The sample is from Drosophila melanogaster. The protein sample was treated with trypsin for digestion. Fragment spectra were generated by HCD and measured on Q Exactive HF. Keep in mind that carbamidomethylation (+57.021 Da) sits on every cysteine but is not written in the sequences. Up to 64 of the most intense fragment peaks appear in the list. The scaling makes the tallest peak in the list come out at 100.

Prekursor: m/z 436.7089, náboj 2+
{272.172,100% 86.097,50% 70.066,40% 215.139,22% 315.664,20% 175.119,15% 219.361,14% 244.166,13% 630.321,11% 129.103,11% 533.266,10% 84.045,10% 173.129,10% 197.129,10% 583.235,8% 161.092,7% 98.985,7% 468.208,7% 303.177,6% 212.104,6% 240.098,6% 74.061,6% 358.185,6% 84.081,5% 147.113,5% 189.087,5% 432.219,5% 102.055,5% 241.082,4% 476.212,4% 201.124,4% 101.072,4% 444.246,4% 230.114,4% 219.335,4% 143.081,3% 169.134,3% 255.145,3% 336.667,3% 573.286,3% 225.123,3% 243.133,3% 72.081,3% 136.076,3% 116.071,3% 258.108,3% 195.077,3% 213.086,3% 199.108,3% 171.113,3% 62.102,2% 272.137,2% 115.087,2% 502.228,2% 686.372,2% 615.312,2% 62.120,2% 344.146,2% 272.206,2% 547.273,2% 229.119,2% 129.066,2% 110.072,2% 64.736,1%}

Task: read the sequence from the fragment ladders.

With m/z 436.7089 and charge 2+, the precursor has a neutral mass of 871.403 Da.

y ladder (C-terminus first), start = water + proton (19.018):
y1 175.119: +156.101 = R
y2 272.172: +97.053 = P
y4 502.228: +230.056 = a gap consistent with D + D
y5 615.312: +113.084 = L/I
Beyond the last y ion, up to the whole peptide (MH+): 257.10 = a gap (could be A + W, or C(+57.02) + P, or E + Q, in either order)

These singly charged ions give only part of the sequence: [gap 257.10]L[gap 230.056]PR. L = Leu or Ile.

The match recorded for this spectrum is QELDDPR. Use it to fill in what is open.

257.10 = QE (calculated 257.101)
230.056 = DD (calculated 230.054)
Total: 871.404 Da calculated, 871.403 Da from the precursor.

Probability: 95%
Identified fragments: [(70.066, "imm(P)"), (84.045, "imm(E-H2O)"), (86.097, "imm(L/I)"), (101.072, "a1"), (102.055, "imm(E)"), (175.119, "y1"), (201.124, "int. LD-CO"), (213.086, "int. DP"), (215.139, "int. EL-CO"), (225.123, "int. EL-H2O"), (229.119, "int. LD"), (230.114, "a2"), (240.098, "b2-H2O"), (241.082, "b2-NH3"), (243.133, "int. EL"), (255.145, "y2-NH3"), (258.108, "b2"), (272.172, "y2"), (344.146, "int. LDD"), (468.208, "b4-H2O"), (502.228, "y4"), (583.235, "b5-H2O"), (615.312, "y5")]